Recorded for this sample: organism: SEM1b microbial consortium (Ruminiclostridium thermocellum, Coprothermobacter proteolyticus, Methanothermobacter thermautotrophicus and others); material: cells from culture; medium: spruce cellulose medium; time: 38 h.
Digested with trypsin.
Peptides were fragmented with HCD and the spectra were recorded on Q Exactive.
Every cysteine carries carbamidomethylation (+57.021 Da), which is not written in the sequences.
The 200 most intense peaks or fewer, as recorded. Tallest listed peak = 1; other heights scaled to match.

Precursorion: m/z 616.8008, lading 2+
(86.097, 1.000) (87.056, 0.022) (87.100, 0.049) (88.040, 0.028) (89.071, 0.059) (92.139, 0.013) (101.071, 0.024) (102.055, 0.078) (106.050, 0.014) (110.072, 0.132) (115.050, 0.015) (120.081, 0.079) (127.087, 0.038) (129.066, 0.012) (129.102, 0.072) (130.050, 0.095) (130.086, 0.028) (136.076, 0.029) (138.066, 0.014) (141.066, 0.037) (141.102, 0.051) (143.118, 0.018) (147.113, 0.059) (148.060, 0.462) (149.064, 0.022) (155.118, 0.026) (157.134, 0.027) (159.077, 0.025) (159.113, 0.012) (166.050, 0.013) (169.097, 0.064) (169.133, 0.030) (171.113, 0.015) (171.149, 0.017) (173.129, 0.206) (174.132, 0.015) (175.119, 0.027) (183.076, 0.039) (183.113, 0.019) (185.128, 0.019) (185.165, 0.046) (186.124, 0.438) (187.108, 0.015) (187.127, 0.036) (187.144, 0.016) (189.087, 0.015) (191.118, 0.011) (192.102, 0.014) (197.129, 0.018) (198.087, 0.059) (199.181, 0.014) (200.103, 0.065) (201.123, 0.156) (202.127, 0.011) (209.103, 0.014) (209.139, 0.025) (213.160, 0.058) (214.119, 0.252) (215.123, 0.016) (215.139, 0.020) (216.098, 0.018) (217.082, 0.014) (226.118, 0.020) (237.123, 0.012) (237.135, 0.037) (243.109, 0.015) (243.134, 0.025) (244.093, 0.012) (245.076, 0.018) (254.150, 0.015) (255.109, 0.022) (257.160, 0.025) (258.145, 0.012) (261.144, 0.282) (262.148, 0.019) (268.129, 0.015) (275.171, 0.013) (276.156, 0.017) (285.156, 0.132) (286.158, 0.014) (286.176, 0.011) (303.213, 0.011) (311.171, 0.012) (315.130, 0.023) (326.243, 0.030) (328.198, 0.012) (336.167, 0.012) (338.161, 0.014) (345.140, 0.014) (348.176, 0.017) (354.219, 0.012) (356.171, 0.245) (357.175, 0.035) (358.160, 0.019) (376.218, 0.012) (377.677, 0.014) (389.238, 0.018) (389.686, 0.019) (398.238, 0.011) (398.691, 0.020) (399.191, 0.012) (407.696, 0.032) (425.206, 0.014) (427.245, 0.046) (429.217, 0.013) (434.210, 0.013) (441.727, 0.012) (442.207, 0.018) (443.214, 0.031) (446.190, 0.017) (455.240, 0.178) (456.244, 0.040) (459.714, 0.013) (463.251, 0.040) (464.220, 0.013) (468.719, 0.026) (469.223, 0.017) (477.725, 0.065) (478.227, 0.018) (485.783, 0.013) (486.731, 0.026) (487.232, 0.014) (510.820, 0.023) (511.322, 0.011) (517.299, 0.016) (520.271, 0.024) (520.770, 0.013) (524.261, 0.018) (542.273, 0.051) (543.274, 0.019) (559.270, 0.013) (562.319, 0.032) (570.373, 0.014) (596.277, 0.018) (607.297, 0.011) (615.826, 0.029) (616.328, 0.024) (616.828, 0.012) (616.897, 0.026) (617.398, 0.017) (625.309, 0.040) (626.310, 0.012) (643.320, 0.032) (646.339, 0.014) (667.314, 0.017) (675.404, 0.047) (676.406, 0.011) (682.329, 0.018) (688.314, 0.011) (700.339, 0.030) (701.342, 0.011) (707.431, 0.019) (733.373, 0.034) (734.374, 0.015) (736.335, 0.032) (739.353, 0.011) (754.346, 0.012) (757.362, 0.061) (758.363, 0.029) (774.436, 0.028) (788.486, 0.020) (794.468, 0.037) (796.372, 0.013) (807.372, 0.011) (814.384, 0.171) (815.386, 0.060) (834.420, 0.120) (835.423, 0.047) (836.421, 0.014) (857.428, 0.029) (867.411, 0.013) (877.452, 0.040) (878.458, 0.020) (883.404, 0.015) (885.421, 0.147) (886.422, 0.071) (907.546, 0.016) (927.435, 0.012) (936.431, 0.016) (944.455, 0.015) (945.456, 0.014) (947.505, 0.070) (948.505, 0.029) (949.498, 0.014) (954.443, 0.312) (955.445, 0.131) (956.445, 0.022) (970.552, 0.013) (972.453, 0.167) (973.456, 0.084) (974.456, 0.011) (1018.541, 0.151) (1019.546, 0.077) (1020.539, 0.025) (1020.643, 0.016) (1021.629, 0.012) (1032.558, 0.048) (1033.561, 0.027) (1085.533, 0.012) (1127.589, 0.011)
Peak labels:
| m/z | ion |
|---|---|
| 148.060 | y1 |
| 261.144 | y2 |
| 348.176 | y3 |
| 356.171 | b3 |
| 455.240 | b4 |
| 542.273 | b5 |
| 643.320 | b6 |
| 700.339 | b7 |
| 757.362 | b8 |
| 814.384 | b9 |
| 407.696 | b9^2+ |
| 885.421 | b10 |
| 443.214 | b10^2+ |
| 972.453 | b11 |
| 486.731 | b11^2+ |
| 1085.533 | b12 |
| 130.050 | y1-18 |
| 243.134 | y2-18 |
| 338.161 | b3-18 |
| 524.261 | b5-18 |
| 625.309 | b6-18 |
| 682.329 | b7-18 |
| 739.353 | b8-18 |
| 796.372 | b9-18 |
| 398.691 | b9-18^2+ |
| 867.411 | b10-18 |
| 434.210 | b10-18^2+ |
| 954.443 | b11-18 |
| 477.725 | b11-18^2+ |
| 191.118 | a2 |
| 427.245 | a4 |
| 857.428 | a10 |
| 944.455 | a11 |
| 87.056 | internal GG-28 |
| 101.071 | internal GA-28 |
| 115.050 | internal GG |
| 129.066 | internal GA |
| 141.066 | internal TG-18 |
| 159.077 | internal TG |
| 159.113 | internal VS-28 |
| 169.097 | internal VS-18 |
| 173.129 | internal SL-28 |
| 183.113 | internal SL-18 |
| 187.108 | internal VS |
| 189.087 | internal ST |
| 198.087 | internal TGG-18 |
| 201.123 | internal SL |
| 209.103 | internal AH |
| 209.139 | internal HV-28 |
| 216.098 | internal TGG |
| 237.135 | internal HV |
| 243.109 | internal GGGA |
| 86.097 | imm(L/I) |
| 102.055 | imm(E) |
| 110.072 | imm(H) |
| 120.081 | imm(F) |
| 87.100 | imm(L/I) isotope |
| 149.064 | y1 isotope |
| 174.132 | internal SL-28 isotope |
| 202.127 | internal SL isotope |
| 262.148 | y2 isotope |
| 357.175 | b3 isotope |
| 399.191 | b9-18^2+ isotope |
| 456.244 | b4 isotope |
| 478.227 | b11-18^2+ isotope |
| 487.232 | b11^2+ isotope |
| 543.274 | b5 isotope |
| 626.310 | b6-18 isotope |
| 701.342 | b7 isotope |
| 758.363 | b8 isotope |
| 815.386 | b9 isotope |
| 886.422 | b10 isotope |
| 945.456 | a11 isotope |
| 955.445 | b11-18 isotope |
| 956.445 | b11-18 2nd isotope |
| 973.456 | b11 isotope |
| 974.456 | b11 2nd isotope |
Likeliest peptide: FAHVSTGGGASLE
Certainty: 99%
Chemical formula: C53H81N15O19
Calculated monoisotopic mass: 1231.5833 Da
Share of listed intensity explained: 59%
Cleavages seen: 10 of 12
From protein: Phosphoglycerate kinase (pgk, B5Y8I0)
Taxon: Coprothermobacter proteolyticus
Neutral mass: 1231.587 Da